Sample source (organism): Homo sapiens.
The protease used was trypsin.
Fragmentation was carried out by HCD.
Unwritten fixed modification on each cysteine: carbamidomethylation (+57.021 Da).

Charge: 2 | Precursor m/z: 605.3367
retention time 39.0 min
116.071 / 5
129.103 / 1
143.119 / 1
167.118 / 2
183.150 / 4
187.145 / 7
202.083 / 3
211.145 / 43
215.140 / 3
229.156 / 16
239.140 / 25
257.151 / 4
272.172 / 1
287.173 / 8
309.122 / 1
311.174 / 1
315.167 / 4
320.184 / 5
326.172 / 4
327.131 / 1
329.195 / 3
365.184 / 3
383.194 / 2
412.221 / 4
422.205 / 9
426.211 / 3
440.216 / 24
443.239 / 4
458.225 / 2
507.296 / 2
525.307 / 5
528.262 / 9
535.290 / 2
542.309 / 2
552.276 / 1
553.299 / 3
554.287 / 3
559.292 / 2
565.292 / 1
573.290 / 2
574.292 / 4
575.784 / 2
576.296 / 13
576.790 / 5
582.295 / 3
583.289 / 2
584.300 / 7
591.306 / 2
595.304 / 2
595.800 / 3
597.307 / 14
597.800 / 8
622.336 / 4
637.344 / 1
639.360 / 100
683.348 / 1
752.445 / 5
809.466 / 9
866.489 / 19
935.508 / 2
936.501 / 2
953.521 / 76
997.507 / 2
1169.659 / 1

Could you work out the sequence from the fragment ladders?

A precursor at m/z 605.3367 with charge 2+ means a neutral mass of 1208.659 Da.

With water plus a proton (19.018) as the starting point, the y ladder from the C-terminus reads:
y2 272.172: +253.154 = maybe P + R; order not shown
y3 329.195: +57.023 = G
y4 443.239: +114.044 = N
y5 542.309: +99.070 = V
y6 639.360: +97.051 = P
y7 752.445: +113.085 = L/I
y8 809.466: +57.021 = G
y9 866.489: +57.023 = G
y10 953.521: +87.032 = S
MH+ exceeds the last y ion by 256.15, corresponding to maybe K + Q; order not shown

b ions read from the N-terminal end; the starting point is a proton (1.007):
b2 257.151: +256.144 = maybe K + Q; order not shown
b 458.225: +201.074 = maybe N + S; order not shown

Sequence with mass gaps: [gap 256.144]SGGLPVNG[gap 253.154]. L stands for leucine or isoleucine, which have the same mass.

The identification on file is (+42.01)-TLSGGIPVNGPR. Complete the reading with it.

256.144 Da is (+42.01)-TL, whose residues add up to 256.142.
253.154 Da is PR, whose residues add up to 253.154.
Calculated mass 1208.651 Da; observed 1208.659 Da.

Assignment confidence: secure
Labelled peaks:
116.071 a1
183.150 internal IP-CO
202.083 internal SGG
211.145 internal IP
229.156 a2
239.140 b2-H2O
257.151 b2
272.172 y2
311.174 internal PVN
315.167 internal LSGG
320.184 y6(2+)
326.172 b3-H2O
329.195 y3
383.194 b4-H2O
426.211 y4-NH3
440.216 b5-H2O
443.239 y4
458.225 b5
542.309 y5
553.299 b6-H2O
622.336 y6-NH3
639.360 y6
752.445 y7
809.466 y8
866.489 y9
935.508 y10-H2O
936.501 y10-NH3
953.521 y10